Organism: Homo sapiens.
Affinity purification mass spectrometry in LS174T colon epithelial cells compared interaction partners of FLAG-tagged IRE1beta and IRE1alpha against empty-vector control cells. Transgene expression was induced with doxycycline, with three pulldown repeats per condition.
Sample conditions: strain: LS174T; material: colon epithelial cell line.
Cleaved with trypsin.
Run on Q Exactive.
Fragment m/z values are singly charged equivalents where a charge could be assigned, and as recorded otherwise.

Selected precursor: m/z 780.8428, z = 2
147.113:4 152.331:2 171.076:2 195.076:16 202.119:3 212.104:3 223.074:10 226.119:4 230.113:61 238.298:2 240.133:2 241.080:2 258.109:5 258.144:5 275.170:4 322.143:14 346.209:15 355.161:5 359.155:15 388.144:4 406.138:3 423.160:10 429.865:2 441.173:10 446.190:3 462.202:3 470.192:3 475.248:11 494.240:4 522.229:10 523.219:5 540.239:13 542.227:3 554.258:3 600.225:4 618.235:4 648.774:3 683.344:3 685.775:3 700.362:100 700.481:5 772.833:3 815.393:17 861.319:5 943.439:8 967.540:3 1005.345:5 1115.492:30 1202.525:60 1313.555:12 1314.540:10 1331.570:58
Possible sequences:
#1 TQESGDQDPQEAQK: 99%
Modifications: none
Formula: C61H97N19O29
Intensity explained: 77%
Bonds covered: 10 of 13
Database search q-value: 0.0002
Organism: Homo sapiens
Neutral mass: 1559.671 Da
Explained peaks: 147.113 is y1, 202.119 is a2, 212.104 is b2-H2O, 226.119 is internal PQ, 230.113 is b2, 258.109 is internal QE, 258.144 is y2-NH3, 275.170 is y2, 346.209 is y3, 355.161 is internal PQE, 359.155 is b3, 388.144 is internal SGDQ, 446.190 is b4, 475.248 is y4, 554.258 is internal PQEAQ, 600.225 is b6-H2O, 618.235 is b6, 683.344 is y6-NH3, 700.362 is y6, 815.393 is y7, 861.319 is b8, 943.439 is y8, 1115.492 is y10, 1202.525 is y11, 1313.555 is y12-H2O, 1314.540 is y12-NH3, 1331.570 is y12